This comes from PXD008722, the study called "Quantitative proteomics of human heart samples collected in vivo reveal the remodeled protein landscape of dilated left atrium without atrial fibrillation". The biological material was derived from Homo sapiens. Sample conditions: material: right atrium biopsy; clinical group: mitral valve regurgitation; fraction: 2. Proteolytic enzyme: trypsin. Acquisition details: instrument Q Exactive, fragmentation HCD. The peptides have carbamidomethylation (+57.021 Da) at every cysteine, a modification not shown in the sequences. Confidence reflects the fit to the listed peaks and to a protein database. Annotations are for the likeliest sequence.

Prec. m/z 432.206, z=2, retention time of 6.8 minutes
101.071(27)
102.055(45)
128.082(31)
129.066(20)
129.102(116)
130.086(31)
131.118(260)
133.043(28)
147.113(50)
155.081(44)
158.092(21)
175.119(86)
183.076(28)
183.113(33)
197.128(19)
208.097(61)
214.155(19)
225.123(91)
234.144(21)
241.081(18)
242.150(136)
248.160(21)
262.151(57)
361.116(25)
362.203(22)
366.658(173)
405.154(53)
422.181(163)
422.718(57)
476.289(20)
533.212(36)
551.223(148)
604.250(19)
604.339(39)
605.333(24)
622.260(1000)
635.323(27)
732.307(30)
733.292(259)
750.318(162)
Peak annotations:
175.119  y1+
262.151  y2+
422.181  y3+
551.223  y4+
622.260  y5+
750.318  y6+
242.150  b2+
158.092  y1-NH3+
405.154  y3-NH3+
533.212  y4-H2O+
604.250  y5-H2O+
732.307  y6-H2O+
733.292  y6-NH3+
366.658  y6-H2O++
225.123  b2-NH3+
214.155  a2+
361.116  int AEC
101.071  imm Q
102.055  imm E
133.043  imm C(cam)
Proposed sequence: LQAECSR
Estimated confidence: confident, 99%
Next best: none found
Modifications: only the fixed ones
Species: Homo sapiens
Order taken from the database: none